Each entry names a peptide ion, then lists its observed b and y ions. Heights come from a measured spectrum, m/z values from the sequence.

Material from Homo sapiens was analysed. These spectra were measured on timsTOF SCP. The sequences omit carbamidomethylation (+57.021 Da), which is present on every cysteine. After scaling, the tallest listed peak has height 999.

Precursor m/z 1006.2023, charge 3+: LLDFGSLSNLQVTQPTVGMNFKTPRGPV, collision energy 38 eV
489.271[768] b(4)
602.319[636] y(11) 2+
626.362[293] y(6)
746.408[629] b(7)
750.903[894] y(14) 2+
814.932[999] y(15) 2+
833.440[685] b(8)
865.456[671] y(16) 2+
1092.583[699] y(20) 2+
1136.099[559] y(21) 2+
1188.626[224] b(11)
1192.641[594] y(22) 2+

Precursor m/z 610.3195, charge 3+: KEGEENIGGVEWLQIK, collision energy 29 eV
388.255[514] y(3)
408.734[840] y(6) 2+
457.714[999] b(9) 2+
501.340[348] y(4)
573.251[442] b(5)
687.294[601] b(6)
687.419[746] y(5)
800.378[355] b(7)
816.461[565] y(6)
857.400[427] b(8)
914.421[558] b(9)
915.530[246] y(7)
1013.490[463] b(10)
1029.573[224] y(9)

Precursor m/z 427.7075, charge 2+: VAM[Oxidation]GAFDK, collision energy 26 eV
409.208[471] y(3)
480.245[639] y(4)
537.267[815] y(5)
684.302[663] y(6)
708.302[999] b(7)
755.339[304] y(7)

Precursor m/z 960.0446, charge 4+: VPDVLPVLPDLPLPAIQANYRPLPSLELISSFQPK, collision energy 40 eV
411.224[681] b(4)
519.293[908] y(4)
524.308[916] b(5)
606.325[628] y(5)
673.372[999] y(12) 2+
693.357[870] y(6)
720.429[272] b(7)
806.441[598] y(7)
833.513[795] b(8)
1045.593[401] b(10)
1048.567[538] y(9)
1158.677[204] b(11)
1235.179[696] y(22) 2+
1516.365[68] b(28) 2+

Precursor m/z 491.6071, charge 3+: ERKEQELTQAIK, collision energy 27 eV
260.197[194] y(2)
286.151[548] b(2)
331.234[567] y(3)
336.177[49] b(5) 2+
400.698[597] b(6) 2+
457.241[601] b(7) 2+
459.293[572] y(4)
507.764[567] b(8) 2+
543.289[349] b(4)
560.340[664] y(5)
607.312[999] b(10) 2+
671.347[315] b(5)
673.424[301] y(6)
800.390[233] b(6)
802.467[199] y(7)
913.474[276] b(7)
1014.521[267] b(8)

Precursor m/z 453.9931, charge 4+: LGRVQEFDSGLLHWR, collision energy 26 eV
306.174[926] y(4) 2+
327.214[700] b(3)
361.198[452] y(2)
391.227[999] y(6) 2+
434.743[977] y(7) 2+
492.257[729] y(8) 2+
498.257[489] y(3)
554.341[715] b(5)
565.791[583] y(9) 2+
611.341[999] y(4)
683.383[846] b(6)
724.425[525] y(5)
781.447[481] y(6)
868.479[737] y(7)
1089.532[175] b(10)

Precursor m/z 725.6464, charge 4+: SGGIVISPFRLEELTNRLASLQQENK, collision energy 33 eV
202.082[293] b(3)
261.156[413] y(2)
315.166[999] b(4)
414.235[833] b(5)
515.780[879] y(9) 2+
518.257[482] y(4)
527.319[649] b(6)
614.351[385] b(7)
759.400[132] y(6)
822.439[488] y(14) 2+
858.472[454] b(9)
886.961[500] y(15) 2+
917.469[436] y(8)

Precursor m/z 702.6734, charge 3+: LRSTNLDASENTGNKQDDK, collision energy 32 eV
262.140[579] y(2)
377.167[655] y(3)
400.717[704] b(7) 2+
510.241[600] y(9) 2+
572.315[497] b(5)
633.320[530] y(5)
653.797[486] y(12) 2+
747.363[470] y(6)
800.426[431] b(7)
804.385[999] y(7)
905.432[136] y(8)
980.454[377] b(18) 2+
1019.475[410] y(9)
1302.628[279] b(12)

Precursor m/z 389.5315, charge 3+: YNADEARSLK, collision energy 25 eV
278.114[999] b(2)
349.151[789] b(3)
352.208[937] y(6) 2+
409.722[534] y(7) 2+
445.241[494] y(8) 2+
502.262[630] y(9) 2+
503.330[755] y(4)
574.367[749] y(5)
703.410[346] y(6)
818.437[715] y(7)

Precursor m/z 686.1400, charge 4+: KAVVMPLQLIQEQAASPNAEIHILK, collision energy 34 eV
490.802[999] b(9) 2+
529.317[379] b(5)
623.424[301] y(5)
739.453[698] b(7)
867.512[792] b(8)
980.596[913] b(9)
1192.668[715] y(11)

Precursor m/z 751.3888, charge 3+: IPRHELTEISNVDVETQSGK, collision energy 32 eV
204.134[281] y(2)
419.225[272] y(4)
488.764[999] b(8) 2+
520.273[534] y(5)
545.306[553] b(9) 2+
582.281[474] y(11) 2+
588.822[681] b(10) 2+
633.347[239] b(5)
645.844[553] b(11) 2+
649.315[396] y(6)
695.378[548] b(12) 2+
746.431[212] b(6)
802.426[511] b(14) 2+
863.411[331] y(8)
976.521[92] b(8)
1076.522[262] y(10)
1089.605[207] b(9)
1163.554[299] y(11)
1176.637[290] b(10)

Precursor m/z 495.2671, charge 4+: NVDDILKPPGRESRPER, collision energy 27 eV
322.677[999] y(5) 2+
401.214[483] y(3)
444.173[630] b(4)
465.249[724] y(7) 2+
542.286[865] y(9) 2+
557.257[530] b(5)
590.813[925] y(10) 2+
603.336[644] b(11) 2+
644.347[288] y(5)
654.860[630] y(11) 2+
711.373[456] b(13) 2+
711.402[570] y(12) 2+
767.944[879] y(13) 2+
789.423[597] b(14) 2+
825.458[442] y(14) 2+
932.505[503] y(16) 2+

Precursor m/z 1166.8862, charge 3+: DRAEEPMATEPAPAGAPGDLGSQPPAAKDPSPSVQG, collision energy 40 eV
487.251[546] y(5)
601.258[671] b(5)
625.822[999] y(13) 2+
797.862[788] b(16) 2+
829.351[195] b(7)
914.458[570] y(9)
952.971[601] y(20) 2+
1001.436[648] b(9)
1101.045[593] y(24) 2+
1173.537[507] b(24) 2+
1249.612[460] y(27) 2+
1250.638[382] y(13)

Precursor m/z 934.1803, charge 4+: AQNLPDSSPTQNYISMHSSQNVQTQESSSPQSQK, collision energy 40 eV
314.146[539] b(3)
427.230[721] b(4)
587.315[800] y(5)
603.784[999] y(11) 2+
667.813[991] y(12) 2+
674.347[777] y(6)
761.379[634] y(7)
813.374[824] b(8)
848.411[365] y(8)
977.453[222] y(9)
1206.560[143] y(11)
1264.577[610] b(23) 2+
1334.618[317] y(12)